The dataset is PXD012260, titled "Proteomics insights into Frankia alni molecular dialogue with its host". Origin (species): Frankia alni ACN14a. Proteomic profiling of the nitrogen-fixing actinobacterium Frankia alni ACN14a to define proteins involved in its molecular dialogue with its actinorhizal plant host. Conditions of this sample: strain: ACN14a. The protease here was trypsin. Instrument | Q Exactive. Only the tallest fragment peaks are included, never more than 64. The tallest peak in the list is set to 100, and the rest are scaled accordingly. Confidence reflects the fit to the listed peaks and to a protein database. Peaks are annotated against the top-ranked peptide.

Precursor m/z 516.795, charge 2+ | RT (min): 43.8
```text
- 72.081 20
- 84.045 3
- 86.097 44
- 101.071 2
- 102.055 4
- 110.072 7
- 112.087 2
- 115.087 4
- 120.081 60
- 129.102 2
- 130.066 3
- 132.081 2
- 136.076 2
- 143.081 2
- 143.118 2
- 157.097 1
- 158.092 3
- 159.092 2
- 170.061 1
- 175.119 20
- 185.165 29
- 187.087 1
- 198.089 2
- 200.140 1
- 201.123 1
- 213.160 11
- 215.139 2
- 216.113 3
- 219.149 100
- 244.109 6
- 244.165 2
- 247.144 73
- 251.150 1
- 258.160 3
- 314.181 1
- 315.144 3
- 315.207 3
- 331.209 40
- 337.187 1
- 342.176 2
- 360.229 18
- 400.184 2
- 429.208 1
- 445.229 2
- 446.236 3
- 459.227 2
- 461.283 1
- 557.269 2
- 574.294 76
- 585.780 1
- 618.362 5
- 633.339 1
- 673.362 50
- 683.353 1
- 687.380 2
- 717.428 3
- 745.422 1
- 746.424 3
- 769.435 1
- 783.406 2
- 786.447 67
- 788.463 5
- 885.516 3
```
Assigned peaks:
y1 175.119
y3 331.209
y4 446.236
y6 574.294
y7 673.362
y7²⁺ 337.187
y8 786.447
y9 885.516
b2 247.144
b3 360.229
y1-NH3 158.092
y3-NH3 314.181
y4-NH3 429.208
y6-NH3 557.269
a2 219.149
int. VG-CO 129.102
int. VG 157.097
int. VL-CO 185.165
int. VL 213.160
immonium V 72.081
immonium L/I 86.097
immonium R-NH3 112.087
immonium F 120.081
Assignment: FVLVGADGVR
How sure: confident
Modified residues: none
Elemental formula: C47H77N13O13
Explained intensity: 87%
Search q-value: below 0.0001
Protein: Helicase (FRAAL0248, Q0RU19)
Protein positions: 967-976
Protein's organism: Frankia alni
Neutral mass: 1031.575 Da